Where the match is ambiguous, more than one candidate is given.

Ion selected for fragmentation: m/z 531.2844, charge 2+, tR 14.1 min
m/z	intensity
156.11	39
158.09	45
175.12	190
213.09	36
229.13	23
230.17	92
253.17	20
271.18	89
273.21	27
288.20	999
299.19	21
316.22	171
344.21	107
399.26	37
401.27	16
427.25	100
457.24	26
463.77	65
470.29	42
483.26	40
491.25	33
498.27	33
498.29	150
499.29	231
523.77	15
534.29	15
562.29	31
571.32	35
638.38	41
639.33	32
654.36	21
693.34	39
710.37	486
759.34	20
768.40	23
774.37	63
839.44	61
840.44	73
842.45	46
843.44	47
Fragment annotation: 175.12 is y1; 288.20 is y2; 571.32 is y5; 344.21 is b1; 491.25 is b2; 562.29 is b3; 774.37 is b5; 158.09 is y1-NH3; 271.18 is y2-NH3; 483.26 is y4-NH3; 654.36 is y6-CH4SO; 427.25 is b2-CH4SO; 498.29 is b3-CH4SO; 710.37 is b5-CH4SO; 316.22 is a1; 534.29 is a3; 499.29 is prec-CH4SO++; 213.09 is PD internal; 230.17 is whole tag
Top hit: (tmt)-NM(ox)APDLR
Probability correct: 98%
Modifications: a TMT 6/10/11-plex tag on the N-terminus and oxidation on M2
Molecular formula: C41[13C]4H77N12[15N]O14S
Explained intensity: 80%
Bond coverage: 5 of 6
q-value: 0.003
Protein: Alpha-adducin (Add1, Q63028)
Residues: 40-46
Precursor neutral mass: 1060.554 Da

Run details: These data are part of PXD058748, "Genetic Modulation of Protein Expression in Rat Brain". The sample was sourced from Rattus norvegicus. Recorded for this sample: material: whole brain. The digest was prepared with trypsin. How were the spectra acquired? On Orbitrap Fusion, using HCD.